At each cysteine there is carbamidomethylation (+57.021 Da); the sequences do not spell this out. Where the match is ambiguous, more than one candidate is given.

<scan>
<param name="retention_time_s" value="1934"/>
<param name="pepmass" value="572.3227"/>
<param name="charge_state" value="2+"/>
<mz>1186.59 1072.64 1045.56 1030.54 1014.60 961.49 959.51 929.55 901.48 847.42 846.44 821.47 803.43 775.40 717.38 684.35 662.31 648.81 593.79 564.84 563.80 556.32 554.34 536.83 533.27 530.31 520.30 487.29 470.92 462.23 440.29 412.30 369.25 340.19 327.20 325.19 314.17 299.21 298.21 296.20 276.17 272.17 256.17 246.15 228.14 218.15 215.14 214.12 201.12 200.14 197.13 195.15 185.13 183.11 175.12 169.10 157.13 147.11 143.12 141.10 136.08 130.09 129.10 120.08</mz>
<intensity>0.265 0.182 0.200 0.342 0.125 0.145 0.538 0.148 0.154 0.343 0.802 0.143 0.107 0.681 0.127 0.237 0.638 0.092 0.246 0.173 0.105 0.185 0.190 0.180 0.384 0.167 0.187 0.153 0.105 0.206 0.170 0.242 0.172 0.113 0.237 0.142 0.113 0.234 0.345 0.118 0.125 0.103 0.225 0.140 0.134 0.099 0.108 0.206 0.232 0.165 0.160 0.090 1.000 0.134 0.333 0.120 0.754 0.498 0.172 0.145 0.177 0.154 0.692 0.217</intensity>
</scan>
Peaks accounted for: 157.13 a2; 175.12 y1; 185.13 b2; 256.17 int. ALA; 276.17 y2; 298.21 b3; 314.17 int. ALQ[Deamidated]; 369.25 b4; 462.23 y4; 533.27 y5; 662.31 y6; 775.40 y7; 846.44 y8; 959.51 y9; 1030.54 y10
Top hit: IALALQ[Deamidated]AGETR
Conf.: 99%
Modifications: deamidation on Q6
Monoisotopic mass: 1142.6295 Da
Precursor mass error: +1.1 ppm
Bond coverage: 9 of 10
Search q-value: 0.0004
Precursor neutral mass: 1142.631 Da
Order taken from the database: G8-E9

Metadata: The proteins underwent trypsin digestion. Instrument: LTQ Orbitrap Elite; fragmentation: HCD.